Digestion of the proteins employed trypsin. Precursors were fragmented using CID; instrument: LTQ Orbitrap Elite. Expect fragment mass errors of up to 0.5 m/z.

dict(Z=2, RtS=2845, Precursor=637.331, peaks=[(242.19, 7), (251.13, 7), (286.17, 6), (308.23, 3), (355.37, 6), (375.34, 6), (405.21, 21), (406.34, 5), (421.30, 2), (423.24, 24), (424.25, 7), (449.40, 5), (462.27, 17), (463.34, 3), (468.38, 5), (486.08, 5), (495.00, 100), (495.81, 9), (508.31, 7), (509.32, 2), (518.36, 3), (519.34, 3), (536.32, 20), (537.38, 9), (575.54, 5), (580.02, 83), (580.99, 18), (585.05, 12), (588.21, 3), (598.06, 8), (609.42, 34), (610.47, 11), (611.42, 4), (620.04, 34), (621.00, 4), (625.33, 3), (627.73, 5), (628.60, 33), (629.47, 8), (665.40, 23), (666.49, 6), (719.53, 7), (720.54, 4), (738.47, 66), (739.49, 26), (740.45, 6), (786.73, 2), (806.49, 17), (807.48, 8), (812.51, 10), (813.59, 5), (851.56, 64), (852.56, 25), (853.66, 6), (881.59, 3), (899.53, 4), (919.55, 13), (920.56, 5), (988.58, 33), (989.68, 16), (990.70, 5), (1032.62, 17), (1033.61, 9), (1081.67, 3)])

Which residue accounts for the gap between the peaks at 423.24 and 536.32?
The residue matching the gap of 113.08 is leucine or isoleucine (L/I), residue mass 113.08.

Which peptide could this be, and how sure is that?
DK[Acetyl]HLEFSSLR (0.99)

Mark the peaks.
286.17 is b_2, 375.34 is y_3, 405.21 is b_3-H2O, 423.24 is b_3, 424.25 is b_3 isotope, 462.27 is y_4, 463.34 is y_4 isotope, 495.00 is y_8++, 508.31 is a_4, 518.36 is b_4-H2O, 519.34 is b_4-NH3, 536.32 is b_4, 537.38 is b_4 isotope, 580.02 is y_9++, 609.42 is y_5, 610.47 is y_5 isotope, 628.60 is prec-H2O++, 665.40 is b_5, 666.49 is b_5 isotope, 738.47 is y_6, 739.49 is y_6 isotope, 812.51 is b_6, 813.59 is b_6 isotope, 851.56 is y_7, 852.56 is y_7 isotope, 881.59 is b_7-H2O, 899.53 is b_7, 988.58 is y_8, 989.68 is y_8 isotope, 1081.67 is b_9-H2O